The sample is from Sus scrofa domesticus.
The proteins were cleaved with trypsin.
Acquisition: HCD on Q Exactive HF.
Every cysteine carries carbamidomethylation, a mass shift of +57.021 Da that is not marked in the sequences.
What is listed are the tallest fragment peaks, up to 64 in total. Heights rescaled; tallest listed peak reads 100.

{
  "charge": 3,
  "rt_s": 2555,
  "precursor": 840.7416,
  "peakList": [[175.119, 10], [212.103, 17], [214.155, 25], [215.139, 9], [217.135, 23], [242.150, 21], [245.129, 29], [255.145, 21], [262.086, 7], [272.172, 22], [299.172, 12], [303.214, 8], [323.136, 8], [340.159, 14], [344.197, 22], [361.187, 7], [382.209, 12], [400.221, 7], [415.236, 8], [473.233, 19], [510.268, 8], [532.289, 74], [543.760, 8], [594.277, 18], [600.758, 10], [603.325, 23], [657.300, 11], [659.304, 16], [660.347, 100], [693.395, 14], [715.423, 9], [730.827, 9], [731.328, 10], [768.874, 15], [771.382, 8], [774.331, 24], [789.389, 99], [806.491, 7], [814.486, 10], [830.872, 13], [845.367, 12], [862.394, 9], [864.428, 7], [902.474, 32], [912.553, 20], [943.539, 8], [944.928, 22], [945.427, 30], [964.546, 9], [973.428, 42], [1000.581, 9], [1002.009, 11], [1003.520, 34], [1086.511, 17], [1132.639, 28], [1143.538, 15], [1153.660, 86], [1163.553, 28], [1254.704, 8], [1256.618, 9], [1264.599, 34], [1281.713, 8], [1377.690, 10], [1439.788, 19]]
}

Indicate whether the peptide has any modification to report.
No modification to report.

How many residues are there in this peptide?
23 residues.

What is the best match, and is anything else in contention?
AVPFVEGEDAQITCTIEGAPYPR 0.99

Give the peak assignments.
660.35 (y6), 789.39 (y7), 532.29 (y4), 1003.52 (y9), 1264.60 (y11), 902.47 (y8), 245.13 (int(PF)), 1163.55 (y10), 214.16 (int(QI-CO)), 217.14 (int(PF-CO)), 603.33 (y5), 344.20 (int(VPF)), 272.17 (y2), 255.15 (y2-NH3), 242.15 (int(QI)), 659.30 (int(PFVEGE)), 1143.54 (b11), 1377.69 (y12), 175.12 (y1), 215.14 (int(IT)), 1256.62 (b12), 771.38 (y7-H2O), 415.24 (b4), 262.09 (int(TC))